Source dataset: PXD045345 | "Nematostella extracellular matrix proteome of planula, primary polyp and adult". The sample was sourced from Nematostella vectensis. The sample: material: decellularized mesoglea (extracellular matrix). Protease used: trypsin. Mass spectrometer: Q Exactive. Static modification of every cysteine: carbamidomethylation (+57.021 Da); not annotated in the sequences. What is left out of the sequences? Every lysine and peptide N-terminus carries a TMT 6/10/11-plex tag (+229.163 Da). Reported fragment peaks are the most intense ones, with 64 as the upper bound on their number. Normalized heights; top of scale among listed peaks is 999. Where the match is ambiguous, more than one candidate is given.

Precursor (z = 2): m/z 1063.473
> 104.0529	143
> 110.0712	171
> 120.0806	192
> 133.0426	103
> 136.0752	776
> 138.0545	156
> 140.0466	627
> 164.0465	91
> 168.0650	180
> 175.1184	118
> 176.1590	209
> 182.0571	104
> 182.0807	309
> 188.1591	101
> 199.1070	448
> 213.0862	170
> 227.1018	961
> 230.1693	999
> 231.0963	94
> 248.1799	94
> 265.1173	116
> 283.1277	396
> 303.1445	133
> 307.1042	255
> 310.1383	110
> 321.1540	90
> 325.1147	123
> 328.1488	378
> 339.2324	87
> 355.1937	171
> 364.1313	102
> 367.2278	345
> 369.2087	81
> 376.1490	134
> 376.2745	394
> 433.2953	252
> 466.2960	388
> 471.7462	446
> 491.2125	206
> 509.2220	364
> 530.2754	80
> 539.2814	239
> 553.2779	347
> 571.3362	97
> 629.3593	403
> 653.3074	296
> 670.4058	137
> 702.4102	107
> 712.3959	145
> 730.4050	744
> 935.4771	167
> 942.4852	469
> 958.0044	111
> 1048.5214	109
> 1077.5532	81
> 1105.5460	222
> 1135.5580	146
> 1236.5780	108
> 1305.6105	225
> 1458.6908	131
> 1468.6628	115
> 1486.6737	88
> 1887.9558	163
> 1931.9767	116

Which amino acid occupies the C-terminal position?
Tyrosine, Y.

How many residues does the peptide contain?
A total of 15 residues.

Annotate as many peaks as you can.
104.05: imm M
110.07: imm H
136.08: imm Y
182.08: y1
199.11: internal TP
213.09: internal PD
227.10: internal PE
230.17: tag ion
231.10: internal ET
265.12: y2-H2O
283.13: y2
310.14: internal PET-H2O
328.15: internal PET
339.23: a1
367.23: b1
376.15: internal PDY
466.30: b2
491.21: y4-H2O
509.22: y4
553.28: b7²⁺
629.36: b3
653.31: b9-H2O²⁺
702.41: a4
712.40: b4-H2O
730.41: b4
942.49: b6
1077.55: a7
1105.55: b7
1236.58: b8
1305.61: b9-H2O
1458.69: a10
1468.66: b10-H2O
1486.67: b10

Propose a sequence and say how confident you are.
HVYTPDYMSYMPETY - confident